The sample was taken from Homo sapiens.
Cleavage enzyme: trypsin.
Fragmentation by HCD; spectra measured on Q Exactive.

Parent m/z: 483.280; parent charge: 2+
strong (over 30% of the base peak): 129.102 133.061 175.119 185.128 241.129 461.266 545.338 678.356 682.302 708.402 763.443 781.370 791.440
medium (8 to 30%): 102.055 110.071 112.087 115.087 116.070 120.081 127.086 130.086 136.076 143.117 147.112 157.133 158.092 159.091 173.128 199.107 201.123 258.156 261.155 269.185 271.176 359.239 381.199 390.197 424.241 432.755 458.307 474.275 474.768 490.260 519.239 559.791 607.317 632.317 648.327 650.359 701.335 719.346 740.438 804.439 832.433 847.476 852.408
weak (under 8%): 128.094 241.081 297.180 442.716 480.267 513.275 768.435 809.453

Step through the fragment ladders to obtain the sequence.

Precursor (2+) at m/z 483.280: neutral mass 964.545 Da.

y ions in order from the C-terminus, measured from water plus a proton (19.018):
y1 175.119: +156.101 = R
y3 359.239: +184.120 = perhaps A + L/I (order unknown)
y4 458.307: +99.068 = V
y5 545.338: +87.031 = S
y6 708.402: +163.064 = Y
Subtract the last y ion from the whole peptide (MH+): 257.15 = perhaps E + K, or R + T (order unknown)

Stepping through the b ions from the N-terminus, beginning from a proton (1.007):
b2 258.156: +257.149 = perhaps E + K, or R + T (order unknown)
b? 607.317: +349.161 = perhaps W + Y (order unknown)
b? 678.356: +71.039 = A
b? 791.440: +113.084 = L/I
MH+ - H2O - last b ion: 156.10 = R

Putting the steps together: [257.149]YSVALR. This is not a full sequence. Read L as L or I.

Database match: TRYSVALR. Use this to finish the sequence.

257.149 = TR (calculated 257.149)
Peptide mass: 964.545 Da (calculated).

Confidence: 0.99
What each peak is:
175.12: y1
359.24: y3
458.31: y4
545.34: y5
708.40: y6
432.76: y7^2
258.16: b2
607.32: b5
678.36: b6
791.44: b7
158.09: y1-NH3
271.18: y2-NH3
847.48: y7-NH3
424.24: y7-NH3^2
241.13: b2-NH3
650.36: a6
763.44: a7
474.28: precursor-H2O^2
474.77: precursor-NH3^2
157.13: int(AL-CO)
185.13: int(AL)
112.09: R-NH3 immonium
136.08: Y immonium